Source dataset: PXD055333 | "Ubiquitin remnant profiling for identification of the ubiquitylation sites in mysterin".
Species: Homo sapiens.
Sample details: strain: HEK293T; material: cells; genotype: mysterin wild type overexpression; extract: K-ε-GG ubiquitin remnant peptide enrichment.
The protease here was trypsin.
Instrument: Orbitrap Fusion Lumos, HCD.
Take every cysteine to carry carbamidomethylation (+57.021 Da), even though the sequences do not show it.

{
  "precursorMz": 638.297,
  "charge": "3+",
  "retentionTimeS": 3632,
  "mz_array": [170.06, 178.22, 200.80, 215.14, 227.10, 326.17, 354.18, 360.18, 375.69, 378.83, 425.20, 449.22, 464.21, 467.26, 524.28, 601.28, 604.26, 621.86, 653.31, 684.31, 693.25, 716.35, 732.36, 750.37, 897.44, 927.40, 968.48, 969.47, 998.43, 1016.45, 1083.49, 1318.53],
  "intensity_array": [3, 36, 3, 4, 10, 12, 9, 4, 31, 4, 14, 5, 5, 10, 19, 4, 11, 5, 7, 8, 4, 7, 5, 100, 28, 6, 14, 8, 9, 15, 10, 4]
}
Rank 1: EK(gg)LGCQDAFPEVYDK
Chance of being right: 99%
Molecular formula: C83H125N21O29S
Calculated monoisotopic mass: 1911.8673 Da
Source protein: Delta(24)-sterol reductase (DHCR24, Q15392)
Position in protein: 495-509
Species: Homo sapiens
Precursor neutral mass: 1911.869 Da
Interpreted peaks: 227.10 internal PE; 326.17 internal PEV; 354.18 b2-H2O; 375.69 y6²⁺; 425.20 y3; 449.22 y7²⁺; 464.21 b7-H2O²⁺; 467.26 b3-H2O; 524.28 y4; 604.26 internal PEVYD; 653.31 y5; 684.31 b5-H2O; 732.36 y6-H2O; 750.37 y6; 897.44 y7; 927.40 b7-H2O; 968.48 y8; 998.43 b8-H2O; 1016.45 b8; 1083.49 y9